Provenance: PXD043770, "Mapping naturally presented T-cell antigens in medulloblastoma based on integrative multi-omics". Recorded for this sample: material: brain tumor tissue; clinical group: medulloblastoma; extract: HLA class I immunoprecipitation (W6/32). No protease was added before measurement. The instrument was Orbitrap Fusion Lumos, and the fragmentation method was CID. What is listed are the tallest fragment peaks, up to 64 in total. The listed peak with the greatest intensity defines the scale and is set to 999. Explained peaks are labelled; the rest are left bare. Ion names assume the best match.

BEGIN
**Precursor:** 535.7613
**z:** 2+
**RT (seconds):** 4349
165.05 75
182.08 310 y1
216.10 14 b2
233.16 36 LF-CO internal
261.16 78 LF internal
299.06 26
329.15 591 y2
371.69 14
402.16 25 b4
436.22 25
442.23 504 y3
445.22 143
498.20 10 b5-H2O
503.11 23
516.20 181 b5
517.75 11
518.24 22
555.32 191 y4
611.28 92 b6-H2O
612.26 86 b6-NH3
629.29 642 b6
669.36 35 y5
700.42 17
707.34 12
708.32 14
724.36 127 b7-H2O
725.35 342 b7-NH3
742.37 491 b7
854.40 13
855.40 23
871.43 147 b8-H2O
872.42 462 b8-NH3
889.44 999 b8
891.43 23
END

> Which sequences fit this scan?
NTDANILFY
Confidence in the match: 0.99
Other candidates: nothing close

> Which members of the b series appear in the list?
b2, b4, b5, b6, b7 and b8.

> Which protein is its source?
Glycosyltransferase 8 domain-containing protein 2 (GLT8D2, Q9H1C3), residues 75 to 83.